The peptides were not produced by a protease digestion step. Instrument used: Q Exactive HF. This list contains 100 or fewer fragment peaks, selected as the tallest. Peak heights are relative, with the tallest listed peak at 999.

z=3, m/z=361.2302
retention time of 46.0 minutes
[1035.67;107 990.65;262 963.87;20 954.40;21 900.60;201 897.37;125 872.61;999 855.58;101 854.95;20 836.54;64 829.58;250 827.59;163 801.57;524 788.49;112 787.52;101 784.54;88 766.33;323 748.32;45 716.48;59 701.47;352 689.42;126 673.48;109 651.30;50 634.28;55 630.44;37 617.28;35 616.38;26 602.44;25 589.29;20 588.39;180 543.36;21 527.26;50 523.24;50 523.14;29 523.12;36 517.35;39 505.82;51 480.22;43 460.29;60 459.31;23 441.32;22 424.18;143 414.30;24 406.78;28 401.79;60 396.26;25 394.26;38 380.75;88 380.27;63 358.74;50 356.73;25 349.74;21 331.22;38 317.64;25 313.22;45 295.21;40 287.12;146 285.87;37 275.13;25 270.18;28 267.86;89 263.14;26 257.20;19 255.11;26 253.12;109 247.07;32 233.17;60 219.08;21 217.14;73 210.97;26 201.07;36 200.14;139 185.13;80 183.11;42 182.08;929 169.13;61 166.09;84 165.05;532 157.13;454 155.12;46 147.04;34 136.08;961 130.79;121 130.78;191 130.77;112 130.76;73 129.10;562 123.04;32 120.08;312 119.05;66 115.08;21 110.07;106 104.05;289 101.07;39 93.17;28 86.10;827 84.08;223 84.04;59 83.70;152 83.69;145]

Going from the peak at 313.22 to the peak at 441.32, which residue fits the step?
Subtraction gives 128.10, which matches the residue mass of lysine (K) (128.09).

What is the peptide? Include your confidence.
AKLKKFIAY 99%

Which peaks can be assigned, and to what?
84.08 immonium K-NH3, 86.10 immonium L/I, 120.08 immonium F, 136.08 immonium Y, 182.08 y1, 183.11 b2-NH3, 200.14 b2, 253.12 y2, 295.21 b3-H2O, 313.22 b3, 349.74 b6-H2O++, 358.74 b6++, 406.78 b7-NH3++, 441.32 b4, 460.29 KFIA internal, 505.82 y8++, 517.35 LKKF internal, 716.48 b6, 872.61 a8, 900.60 b8
Another precursor seems to contribute: ALMDQVHHM, charge 3, m/z 361.17; its peaks: 185.13 b2, 287.12 y2, 424.18 y3, 523.24 y4, 651.30 y5, 766.33 y6, 897.37 y7